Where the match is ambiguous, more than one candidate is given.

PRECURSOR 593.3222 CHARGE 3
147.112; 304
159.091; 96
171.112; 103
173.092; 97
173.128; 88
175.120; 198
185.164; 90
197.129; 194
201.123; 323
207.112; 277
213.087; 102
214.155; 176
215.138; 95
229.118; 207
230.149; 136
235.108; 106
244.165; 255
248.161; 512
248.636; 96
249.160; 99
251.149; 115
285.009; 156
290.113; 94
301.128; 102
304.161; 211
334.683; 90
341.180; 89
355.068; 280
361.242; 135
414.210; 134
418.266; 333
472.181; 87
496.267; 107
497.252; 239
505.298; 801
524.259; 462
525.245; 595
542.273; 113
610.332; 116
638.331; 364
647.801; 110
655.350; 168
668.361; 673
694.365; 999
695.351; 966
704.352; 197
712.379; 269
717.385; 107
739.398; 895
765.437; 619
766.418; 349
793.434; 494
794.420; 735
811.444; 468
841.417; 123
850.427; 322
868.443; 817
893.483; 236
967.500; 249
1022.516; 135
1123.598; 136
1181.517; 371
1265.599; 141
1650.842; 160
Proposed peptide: QLYHLGVVEAYSGLTK
P(correct): 0.99
Alternative assignments: none close
Modifications: none; Formula: C82H128N20O24; Monoisotopic mass: 1776.9410 Da; Mass error: +2.1 ppm; Share of listed intensity explained: 75%; Cleavages seen: 12 of 15; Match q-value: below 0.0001
Assigned peaks: 147.112 y_1; 171.112 int(LG); 197.129 int(LT-H2O); 201.123 y_4-NH3^2+; 207.112 int(AY-CO); 214.155 a_2; 215.138 int(LT); 229.118 int(VE); 230.149 y_2-H2O; 235.108 int(AY); 248.161 y_2; 251.149 int(HL); 301.128 int(YH); 334.683 y_6^2+; 361.242 y_3; 414.210 int(LYH); 418.266 y_4; 505.298 y_5; 524.259 b_4-H2O; 525.245 b_4-NH3; 542.273 b_4; 610.332 y_12-NH3^2+; 638.331 b_5-NH3; 655.350 b_5; 668.361 y_6; 694.365 b_6-H2O; 695.351 b_6-NH3; 712.379 b_6; 739.398 y_7; 793.434 b_7-H2O; 794.420 b_7-NH3; 811.444 b_7; 850.427 y_8-H2O; 868.443 y_8; 893.483 b_8-NH3; 967.500 y_9; 1022.516 b_9-NH3; 1123.598 y_11

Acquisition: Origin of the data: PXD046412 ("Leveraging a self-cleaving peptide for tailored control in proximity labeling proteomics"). The sample analysed here came from Homo sapiens. Sample details: material: cells; extract: streptavidin pull-down of biotinylated proteins. The proteins were cleaved with trypsin. The experiment used Q Exactive HF as its mass spectrometer. Charge deconvolution was applied to those fragments whose charge was readable.